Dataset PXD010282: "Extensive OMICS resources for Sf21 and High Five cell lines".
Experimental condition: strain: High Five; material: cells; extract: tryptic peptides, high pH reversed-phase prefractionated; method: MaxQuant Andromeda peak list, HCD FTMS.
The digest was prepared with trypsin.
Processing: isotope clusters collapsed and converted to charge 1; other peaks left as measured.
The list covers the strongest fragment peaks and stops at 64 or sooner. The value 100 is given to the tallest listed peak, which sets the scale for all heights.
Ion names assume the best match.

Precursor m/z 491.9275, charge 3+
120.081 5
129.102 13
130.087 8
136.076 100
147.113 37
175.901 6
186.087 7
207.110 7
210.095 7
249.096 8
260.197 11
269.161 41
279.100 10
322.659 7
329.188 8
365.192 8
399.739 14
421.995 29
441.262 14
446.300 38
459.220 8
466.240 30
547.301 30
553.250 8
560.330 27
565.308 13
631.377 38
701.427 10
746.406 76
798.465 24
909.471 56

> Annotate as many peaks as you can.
{"129.10": "y1-H2O", "130.09": "y1-NH3", "136.08": "immonium Y", "147.11": "y1", "186.09": "int(GQ)", "260.20": "y2", "279.10": "int(YD)", "365.19": "b3", "446.30": "y4", "466.24": "b4", "547.30": "b5-H2O", "565.31": "b5", "631.38": "y6", "746.41": "y7", "909.47": "y8"}

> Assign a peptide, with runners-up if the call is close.
VQHTVYDGQSVLK, very strong

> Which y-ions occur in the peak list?
y1, y2, y4, y6, y7 and y8.

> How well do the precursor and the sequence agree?
The theoretical value, m/z 491.9281, yields a relative error of -1.1 ppm.